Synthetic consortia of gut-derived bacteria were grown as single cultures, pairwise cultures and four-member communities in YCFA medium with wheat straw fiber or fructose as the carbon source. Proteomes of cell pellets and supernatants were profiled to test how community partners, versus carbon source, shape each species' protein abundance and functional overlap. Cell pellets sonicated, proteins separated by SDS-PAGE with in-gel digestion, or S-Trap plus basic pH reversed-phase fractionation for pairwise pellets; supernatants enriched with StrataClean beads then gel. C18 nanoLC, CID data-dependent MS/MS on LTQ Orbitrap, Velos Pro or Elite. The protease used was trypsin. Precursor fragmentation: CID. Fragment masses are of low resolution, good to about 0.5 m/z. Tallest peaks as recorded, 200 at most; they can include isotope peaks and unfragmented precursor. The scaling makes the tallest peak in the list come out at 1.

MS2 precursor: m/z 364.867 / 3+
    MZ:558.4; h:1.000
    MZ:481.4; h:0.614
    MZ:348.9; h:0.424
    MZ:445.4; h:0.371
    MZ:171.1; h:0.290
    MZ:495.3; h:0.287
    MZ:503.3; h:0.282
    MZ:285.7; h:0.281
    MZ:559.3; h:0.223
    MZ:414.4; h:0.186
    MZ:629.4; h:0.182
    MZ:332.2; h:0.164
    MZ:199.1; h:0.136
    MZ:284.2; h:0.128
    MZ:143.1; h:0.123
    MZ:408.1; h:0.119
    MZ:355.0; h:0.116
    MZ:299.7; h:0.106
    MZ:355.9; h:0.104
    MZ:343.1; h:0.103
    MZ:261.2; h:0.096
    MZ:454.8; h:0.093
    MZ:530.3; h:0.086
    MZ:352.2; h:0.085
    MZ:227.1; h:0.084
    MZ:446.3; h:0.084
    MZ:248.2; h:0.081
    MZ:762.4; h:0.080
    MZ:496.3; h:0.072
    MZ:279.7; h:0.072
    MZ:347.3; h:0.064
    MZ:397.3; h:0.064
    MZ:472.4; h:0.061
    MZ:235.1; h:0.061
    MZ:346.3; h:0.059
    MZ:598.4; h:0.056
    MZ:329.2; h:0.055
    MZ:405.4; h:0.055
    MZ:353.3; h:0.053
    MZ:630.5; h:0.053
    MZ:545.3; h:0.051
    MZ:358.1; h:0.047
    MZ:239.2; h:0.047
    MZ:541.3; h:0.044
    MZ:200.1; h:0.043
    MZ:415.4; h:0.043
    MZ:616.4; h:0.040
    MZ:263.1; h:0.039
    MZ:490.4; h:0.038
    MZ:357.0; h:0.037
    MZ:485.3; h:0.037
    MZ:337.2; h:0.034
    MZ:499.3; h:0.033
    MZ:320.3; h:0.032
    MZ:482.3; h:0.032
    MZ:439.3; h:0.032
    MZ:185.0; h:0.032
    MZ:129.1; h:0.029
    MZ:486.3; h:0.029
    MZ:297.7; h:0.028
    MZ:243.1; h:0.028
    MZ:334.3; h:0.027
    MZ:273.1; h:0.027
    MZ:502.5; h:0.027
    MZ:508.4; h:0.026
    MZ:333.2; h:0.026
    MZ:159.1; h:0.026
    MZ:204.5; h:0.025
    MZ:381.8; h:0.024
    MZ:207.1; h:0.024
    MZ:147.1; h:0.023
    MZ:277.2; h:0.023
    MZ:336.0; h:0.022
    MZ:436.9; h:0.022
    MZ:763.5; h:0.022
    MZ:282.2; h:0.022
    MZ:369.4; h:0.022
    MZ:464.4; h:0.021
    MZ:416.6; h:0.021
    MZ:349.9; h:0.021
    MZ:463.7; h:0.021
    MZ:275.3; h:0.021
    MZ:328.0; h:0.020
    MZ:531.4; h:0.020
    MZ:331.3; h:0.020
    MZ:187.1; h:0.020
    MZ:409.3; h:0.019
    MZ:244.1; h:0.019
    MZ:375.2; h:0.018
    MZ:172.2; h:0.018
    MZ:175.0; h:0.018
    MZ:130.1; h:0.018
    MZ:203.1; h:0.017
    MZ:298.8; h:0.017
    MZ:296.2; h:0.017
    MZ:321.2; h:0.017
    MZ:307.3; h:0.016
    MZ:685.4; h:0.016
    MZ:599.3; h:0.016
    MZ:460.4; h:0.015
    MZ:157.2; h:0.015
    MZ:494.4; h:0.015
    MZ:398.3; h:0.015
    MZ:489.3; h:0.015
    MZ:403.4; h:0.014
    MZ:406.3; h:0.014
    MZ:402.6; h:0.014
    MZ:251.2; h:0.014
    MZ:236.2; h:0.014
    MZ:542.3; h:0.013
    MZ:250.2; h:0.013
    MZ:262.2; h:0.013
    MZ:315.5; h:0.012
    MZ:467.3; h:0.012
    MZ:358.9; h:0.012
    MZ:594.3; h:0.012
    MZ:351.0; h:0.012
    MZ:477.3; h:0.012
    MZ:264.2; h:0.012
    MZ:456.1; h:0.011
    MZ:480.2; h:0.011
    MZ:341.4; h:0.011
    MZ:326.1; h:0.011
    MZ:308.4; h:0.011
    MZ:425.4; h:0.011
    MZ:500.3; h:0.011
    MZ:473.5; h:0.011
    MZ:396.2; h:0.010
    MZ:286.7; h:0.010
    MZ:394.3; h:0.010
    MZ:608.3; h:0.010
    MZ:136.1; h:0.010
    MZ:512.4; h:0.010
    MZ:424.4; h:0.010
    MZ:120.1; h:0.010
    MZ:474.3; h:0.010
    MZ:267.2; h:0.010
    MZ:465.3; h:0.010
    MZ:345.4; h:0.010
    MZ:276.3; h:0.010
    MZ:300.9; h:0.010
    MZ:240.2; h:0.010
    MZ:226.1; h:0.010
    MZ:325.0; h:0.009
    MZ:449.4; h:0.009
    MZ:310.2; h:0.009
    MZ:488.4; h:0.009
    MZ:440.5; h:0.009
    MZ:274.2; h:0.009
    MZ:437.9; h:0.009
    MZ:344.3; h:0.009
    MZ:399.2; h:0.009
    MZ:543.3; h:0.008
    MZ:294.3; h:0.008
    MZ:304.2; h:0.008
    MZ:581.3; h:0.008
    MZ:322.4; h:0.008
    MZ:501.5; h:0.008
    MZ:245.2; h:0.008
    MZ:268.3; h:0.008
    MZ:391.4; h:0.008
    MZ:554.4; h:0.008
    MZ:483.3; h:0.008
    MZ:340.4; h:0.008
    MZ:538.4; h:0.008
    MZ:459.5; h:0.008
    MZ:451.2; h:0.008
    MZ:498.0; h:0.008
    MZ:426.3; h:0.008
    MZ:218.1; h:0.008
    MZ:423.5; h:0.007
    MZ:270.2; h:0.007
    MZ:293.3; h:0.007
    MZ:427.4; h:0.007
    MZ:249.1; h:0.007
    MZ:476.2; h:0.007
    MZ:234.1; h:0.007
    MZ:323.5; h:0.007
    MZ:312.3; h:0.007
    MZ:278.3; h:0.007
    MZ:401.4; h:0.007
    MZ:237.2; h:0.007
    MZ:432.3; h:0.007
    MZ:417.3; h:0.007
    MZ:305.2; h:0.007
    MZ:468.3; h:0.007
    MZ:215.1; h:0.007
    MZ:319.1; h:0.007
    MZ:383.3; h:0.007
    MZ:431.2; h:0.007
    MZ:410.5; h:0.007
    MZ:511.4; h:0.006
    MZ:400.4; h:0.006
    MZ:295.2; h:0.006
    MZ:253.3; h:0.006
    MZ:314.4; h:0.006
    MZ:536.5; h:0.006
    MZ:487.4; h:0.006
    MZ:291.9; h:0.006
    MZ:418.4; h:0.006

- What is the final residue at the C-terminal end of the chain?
  Lysine, i.e. K.

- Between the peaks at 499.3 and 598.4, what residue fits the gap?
  For a gap of 99.1, the match is valine (V), with residue mass 99.1.

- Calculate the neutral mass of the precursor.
  The expression (m/z − 1.00728) × 3 evaluates to 1091.579 Da.

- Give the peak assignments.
  147.1  y1
261.2  y3
408.1  y4
495.3  y5
248.2  y5 2+
762.4  y8
481.4  y10 2+
331.3  b3
499.3  b5
598.4  b6
299.7  b6 2+
343.1  b7 2+
445.4  b9 2+
409.3  y4 M+1
496.3  y5 M+1
500.3  b5 M+1
599.3  b6 M+1
763.5  y8 M+1

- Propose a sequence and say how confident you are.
  MAKPAVSFGGK
Reliability: 0.99
Other possibilities: -

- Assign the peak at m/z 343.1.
  m/z 343.1 is identified as b7 2+, representing the first 7 residues (MAKPAVS), charge 2+.

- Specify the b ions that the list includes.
  b3, b5, b6, b7 and b9.